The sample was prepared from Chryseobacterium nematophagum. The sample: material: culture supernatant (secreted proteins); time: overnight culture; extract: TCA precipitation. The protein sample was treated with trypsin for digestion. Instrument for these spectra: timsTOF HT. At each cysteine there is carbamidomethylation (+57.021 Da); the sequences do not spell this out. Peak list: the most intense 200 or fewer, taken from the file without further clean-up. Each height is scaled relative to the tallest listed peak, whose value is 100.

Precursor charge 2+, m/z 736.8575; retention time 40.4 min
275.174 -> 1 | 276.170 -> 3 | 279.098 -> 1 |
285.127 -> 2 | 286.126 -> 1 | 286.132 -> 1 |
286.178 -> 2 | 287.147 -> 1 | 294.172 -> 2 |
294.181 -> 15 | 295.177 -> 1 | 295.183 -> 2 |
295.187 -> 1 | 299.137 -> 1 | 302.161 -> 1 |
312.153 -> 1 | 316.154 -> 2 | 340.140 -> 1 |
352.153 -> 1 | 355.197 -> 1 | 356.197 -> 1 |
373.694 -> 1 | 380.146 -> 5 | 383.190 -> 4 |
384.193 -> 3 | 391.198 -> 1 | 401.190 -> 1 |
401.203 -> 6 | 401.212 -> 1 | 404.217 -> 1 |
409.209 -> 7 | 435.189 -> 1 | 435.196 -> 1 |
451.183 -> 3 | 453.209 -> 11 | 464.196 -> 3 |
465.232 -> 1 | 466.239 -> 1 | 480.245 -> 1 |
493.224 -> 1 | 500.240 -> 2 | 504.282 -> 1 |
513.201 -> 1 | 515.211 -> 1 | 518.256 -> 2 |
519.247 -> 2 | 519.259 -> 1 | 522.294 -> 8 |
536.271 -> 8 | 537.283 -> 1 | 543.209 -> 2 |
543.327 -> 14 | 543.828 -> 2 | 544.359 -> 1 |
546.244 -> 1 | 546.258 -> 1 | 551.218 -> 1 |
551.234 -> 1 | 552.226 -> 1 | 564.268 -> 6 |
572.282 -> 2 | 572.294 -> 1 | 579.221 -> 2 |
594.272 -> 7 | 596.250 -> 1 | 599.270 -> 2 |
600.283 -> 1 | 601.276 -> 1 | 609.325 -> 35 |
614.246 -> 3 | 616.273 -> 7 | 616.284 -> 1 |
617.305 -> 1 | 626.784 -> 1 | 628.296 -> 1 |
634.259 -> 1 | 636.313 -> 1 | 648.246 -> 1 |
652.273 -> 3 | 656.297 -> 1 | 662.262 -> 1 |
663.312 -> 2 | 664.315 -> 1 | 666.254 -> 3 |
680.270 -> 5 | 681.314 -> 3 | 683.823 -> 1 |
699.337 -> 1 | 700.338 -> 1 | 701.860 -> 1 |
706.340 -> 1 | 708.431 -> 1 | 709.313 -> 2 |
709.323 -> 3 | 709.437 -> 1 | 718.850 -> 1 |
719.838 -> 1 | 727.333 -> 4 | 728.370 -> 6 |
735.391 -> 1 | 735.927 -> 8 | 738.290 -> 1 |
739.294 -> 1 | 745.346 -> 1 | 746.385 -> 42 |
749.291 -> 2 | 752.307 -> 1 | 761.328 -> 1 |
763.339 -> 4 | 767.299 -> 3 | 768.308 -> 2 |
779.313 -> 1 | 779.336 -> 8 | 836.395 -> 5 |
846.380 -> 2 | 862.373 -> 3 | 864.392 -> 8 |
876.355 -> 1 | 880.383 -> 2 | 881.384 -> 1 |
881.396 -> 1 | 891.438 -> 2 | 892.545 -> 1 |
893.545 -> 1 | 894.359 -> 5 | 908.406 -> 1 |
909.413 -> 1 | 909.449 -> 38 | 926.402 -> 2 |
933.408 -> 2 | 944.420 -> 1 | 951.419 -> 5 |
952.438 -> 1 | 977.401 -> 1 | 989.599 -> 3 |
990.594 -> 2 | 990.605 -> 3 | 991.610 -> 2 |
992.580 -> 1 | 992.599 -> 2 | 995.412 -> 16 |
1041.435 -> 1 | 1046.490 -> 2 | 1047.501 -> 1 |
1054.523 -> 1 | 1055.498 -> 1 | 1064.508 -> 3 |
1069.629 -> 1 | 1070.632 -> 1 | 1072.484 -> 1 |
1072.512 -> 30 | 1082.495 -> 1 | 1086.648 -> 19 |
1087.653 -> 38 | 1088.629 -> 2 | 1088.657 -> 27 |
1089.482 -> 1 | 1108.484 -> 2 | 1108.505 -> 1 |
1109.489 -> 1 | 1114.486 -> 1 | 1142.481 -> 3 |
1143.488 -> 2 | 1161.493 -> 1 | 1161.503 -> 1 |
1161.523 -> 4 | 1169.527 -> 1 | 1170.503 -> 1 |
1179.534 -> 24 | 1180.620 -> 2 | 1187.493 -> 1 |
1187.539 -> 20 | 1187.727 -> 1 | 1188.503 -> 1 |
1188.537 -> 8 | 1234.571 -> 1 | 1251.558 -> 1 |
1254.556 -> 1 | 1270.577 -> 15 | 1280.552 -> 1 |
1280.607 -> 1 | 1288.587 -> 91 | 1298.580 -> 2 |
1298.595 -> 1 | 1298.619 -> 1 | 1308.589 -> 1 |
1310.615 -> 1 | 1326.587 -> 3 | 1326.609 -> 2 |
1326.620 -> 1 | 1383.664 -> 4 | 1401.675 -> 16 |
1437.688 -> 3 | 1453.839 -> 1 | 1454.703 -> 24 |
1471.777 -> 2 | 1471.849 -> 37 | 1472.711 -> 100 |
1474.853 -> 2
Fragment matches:
294.181	y2 +FK
409.209	y3 +D
522.294	y4 +L
609.325	y5 +S
746.385	y6 +H
373.694	y6 2+
909.449	y7 +Y
1072.512	y8 +Y
1187.539	y9 +D
594.272	y9 2+
1288.587	y10 +T
1401.675	y11 +L
286.178	b3 +ALT
401.203	b4 +D
564.268	b5 +Y
727.333	b6 +Y
864.392	b7 +H
951.419	b8 +S
1064.508	b9 +L
1179.534	b10 +D
1326.609	b11 +F
276.170	y2-H2O
391.198	y3-H2O
504.282	y4-H2O
728.370	y6-H2O
891.438	y7-H2O
1169.527	y9-H2O
1170.503	y9-NH3
1270.577	y10-H2O
1383.664	y11-H2O
383.190	b4-H2O
546.258	b5-H2O
709.323	b6-H2O
846.380	b7-H2O
933.408	b8-H2O
1046.490	b9-H2O
1161.523	b10-H2O
1308.589	b11-H2O
536.271	a5
699.337	a6
836.395	a7
1472.711	prec
279.098	int DY
316.154	int SLD
380.146	int TDY
453.209	int HSLD
464.196	int YYH
543.209	int TDYY
579.221	int DYYH
295.183	y2 isotope
295.187	y2 isotope
1047.501	b9-H2O isotope
1188.537	y9 isotope
Plausible peptides:
* ALTDYYHSLDFK	high, 99%
Modifications: none
Chemical formula: C69H97N15O21
Calculated mass: 1471.6983 Da
Matched intensity: 60%
Bond coverage: 11 of 11